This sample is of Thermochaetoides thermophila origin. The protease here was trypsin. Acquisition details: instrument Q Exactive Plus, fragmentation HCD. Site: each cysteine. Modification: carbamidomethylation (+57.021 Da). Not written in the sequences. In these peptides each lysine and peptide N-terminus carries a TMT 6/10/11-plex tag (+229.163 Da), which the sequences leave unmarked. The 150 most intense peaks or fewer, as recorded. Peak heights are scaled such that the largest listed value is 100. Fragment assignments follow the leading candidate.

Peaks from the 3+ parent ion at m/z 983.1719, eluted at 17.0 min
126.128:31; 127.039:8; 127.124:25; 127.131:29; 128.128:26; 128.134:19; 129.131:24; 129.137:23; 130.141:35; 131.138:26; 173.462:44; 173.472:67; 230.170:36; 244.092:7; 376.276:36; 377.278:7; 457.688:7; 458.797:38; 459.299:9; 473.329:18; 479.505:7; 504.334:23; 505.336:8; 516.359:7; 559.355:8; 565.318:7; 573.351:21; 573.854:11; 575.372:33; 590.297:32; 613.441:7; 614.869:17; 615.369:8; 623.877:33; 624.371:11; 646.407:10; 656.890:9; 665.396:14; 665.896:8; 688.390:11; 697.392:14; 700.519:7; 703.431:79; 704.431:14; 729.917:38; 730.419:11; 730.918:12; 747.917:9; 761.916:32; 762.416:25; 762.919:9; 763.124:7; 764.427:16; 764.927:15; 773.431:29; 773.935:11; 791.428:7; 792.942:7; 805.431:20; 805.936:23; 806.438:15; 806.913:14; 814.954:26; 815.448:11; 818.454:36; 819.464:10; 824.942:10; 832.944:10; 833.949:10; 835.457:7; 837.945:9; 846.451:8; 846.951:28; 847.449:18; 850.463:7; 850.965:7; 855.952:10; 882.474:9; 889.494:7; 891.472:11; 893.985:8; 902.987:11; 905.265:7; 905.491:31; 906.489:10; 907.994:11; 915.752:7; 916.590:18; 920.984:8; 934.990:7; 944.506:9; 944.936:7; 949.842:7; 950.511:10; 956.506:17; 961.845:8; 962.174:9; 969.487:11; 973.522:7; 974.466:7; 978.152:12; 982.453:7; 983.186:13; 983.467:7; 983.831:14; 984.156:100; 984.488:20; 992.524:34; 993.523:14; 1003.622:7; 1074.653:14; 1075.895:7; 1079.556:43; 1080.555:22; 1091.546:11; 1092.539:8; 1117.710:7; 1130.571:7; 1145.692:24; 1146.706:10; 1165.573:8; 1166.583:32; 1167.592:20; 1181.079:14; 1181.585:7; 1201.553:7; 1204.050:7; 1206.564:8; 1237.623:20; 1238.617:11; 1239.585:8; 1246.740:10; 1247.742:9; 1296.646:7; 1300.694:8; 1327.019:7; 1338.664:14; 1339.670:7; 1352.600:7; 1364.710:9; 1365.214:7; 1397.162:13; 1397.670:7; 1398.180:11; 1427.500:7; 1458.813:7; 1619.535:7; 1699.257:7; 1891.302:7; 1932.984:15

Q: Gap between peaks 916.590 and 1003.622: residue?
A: Measured gap 87.032 versus residue mass 87.032: a match to serine (S).

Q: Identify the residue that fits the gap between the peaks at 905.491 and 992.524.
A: For a gap of 87.033, the match is serine (S), with residue mass 87.032.

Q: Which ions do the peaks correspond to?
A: 126.128: reporter ion | 127.124: reporter ion | 127.131: reporter ion | 128.128: reporter ion | 128.134: reporter ion | 129.131: reporter ion | 129.137: reporter ion | 130.141: reporter ion | 131.138: reporter ion | 230.170: cleaved tag | 244.092: internal N(deam)GA | 376.276: y(1) | 377.278: y(1) 13C | 458.797: b(4)++ | 459.299: b(4)++ 13C | 504.334: y(2) | 505.336: y(2) 13C | 573.351: b(7)++ | 573.854: b(7)++ 13C | 575.372: y(3) | 614.869: b(8)-H2O++ | 615.369: b(8)-H2O++ 13C | 623.877: b(8)++ | 646.407: y(4) | 688.390: b(9)-H2O++ | 697.392: b(9)++ | 700.519: b(2) | 703.431: y(5) | 704.431: y(5) 13C | 761.916: b(10)++ | 762.416: b(10)++ 13C | 762.919: b(10)++ 13C2 | 805.431: b(11)++ | 805.936: b(11)++ 13C | 806.438: b(11)++ 13C2 | 818.454: y(6) | 819.464: y(6) 13C | 846.951: b(12)-H2O++ | 847.449: b(12)-H2O++ 13C | 855.952: b(12)++ | 882.474: b(13)-H2O++ | 891.472: b(13)++ | 905.491: y(7) | 906.489: y(7) 13C | 916.590: b(4) | 934.990: b(14)++ | 961.845: p-CH4SO+++ | 962.174: p-CH4SO+++ 13C | 969.487: b(15)-H2O++ | 992.524: y(8) | 993.523: y(8) 13C | 1003.622: b(5) | 1074.653: b(6) | 1079.556: y(9) | 1080.555: y(9) 13C | 1145.692: b(7) | 1166.583: y(10) | 1167.592: y(10) 13C | 1237.623: y(11) | 1238.617: y(11) 13C | 1246.740: b(8) | 1247.742: b(8) 13C | 1338.664: y(12) | 1339.670: y(12) 13C | 1458.813: b(10)-CH4SO

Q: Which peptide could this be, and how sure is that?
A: LKTDSAATM(ox)ESTASSSSN(deam)GAAQK [0.99]

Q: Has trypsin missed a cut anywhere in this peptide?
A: Yes, 1; the enzyme did not cut after K2.

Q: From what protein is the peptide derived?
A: Deoxyuridine 5'-triphosphate nucleotidohydrolase (CTHT_0061030, G0SF72, Chaetomium thermophilum), residues 25 to 47.

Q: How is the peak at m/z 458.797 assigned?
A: The m/z 458.797 peak is b(4)++, meaning the first 4 residues (LKTD), charge 2+.

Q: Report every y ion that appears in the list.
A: y1, y2, y3, y4, y5, y6, y7, y8, y9, y10, y11 and y12.